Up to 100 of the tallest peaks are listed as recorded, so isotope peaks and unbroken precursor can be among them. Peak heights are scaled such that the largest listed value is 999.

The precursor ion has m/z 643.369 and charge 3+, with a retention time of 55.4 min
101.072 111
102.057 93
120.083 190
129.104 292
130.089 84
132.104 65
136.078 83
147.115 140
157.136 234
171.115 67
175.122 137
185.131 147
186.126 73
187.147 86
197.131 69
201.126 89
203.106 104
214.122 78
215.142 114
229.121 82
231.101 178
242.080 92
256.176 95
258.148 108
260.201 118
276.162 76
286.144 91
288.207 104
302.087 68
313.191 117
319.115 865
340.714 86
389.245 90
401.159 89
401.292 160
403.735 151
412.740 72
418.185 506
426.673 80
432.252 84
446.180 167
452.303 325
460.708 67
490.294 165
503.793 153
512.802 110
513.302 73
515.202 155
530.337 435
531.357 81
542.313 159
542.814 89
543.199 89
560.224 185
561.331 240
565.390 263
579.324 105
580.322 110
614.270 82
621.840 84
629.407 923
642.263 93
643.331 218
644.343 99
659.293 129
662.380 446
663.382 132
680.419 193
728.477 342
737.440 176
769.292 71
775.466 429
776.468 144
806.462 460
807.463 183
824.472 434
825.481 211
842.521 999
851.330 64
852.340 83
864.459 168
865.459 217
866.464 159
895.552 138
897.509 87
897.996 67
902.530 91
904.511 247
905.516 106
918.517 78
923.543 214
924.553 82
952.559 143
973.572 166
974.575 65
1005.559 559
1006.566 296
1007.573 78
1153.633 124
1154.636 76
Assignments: 1005.559: y9; 806.462: b8-H2O; 662.380: y6; 824.472: b8; 775.466: y7; 452.303: b4; 1006.566: y9 iso1; 129.104: y1-H2O; 565.390: b5; 904.511: y8; 561.331: y5; 923.543: b9; 825.481: b8 iso1; 680.419: b6; 120.083: b2-NH3++; 807.463: b8-H2O iso1; 737.440: b7; 490.294: y4; 503.793: b10-H2O++; 403.735: b8-H2O++; 776.468: y7 iso1; 147.115: y1; 895.552: a9; 663.382: y6 iso1; 1153.633: b11; 512.802: b10++; 258.148: y2-H2O; 905.516: y8 iso1; 102.057: imm E; 286.144: internal-IDG; 389.245: y3; 340.714: b6++; 130.089: y1-NH3; 924.553: b9 iso1; 1007.573: y9 iso2; 1154.636: b11 iso1; 276.162: y2; 513.302: b10++ iso1; 412.740: b8++
Candidate: RVPVIDGSVTELTATLEK
Probability correct: 0.99
Not ruled out: nothing close
Mods: none
Share of listed intensity explained: 43%
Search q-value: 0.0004
Specificity: one end was not made by the enzyme
Stretches of unproven order: R1-V4

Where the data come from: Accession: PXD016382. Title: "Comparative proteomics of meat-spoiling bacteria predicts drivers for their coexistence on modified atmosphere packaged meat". Proteolysis: trypsin. Which instrument and fragmentation? Q Exactive HF-X and HCD.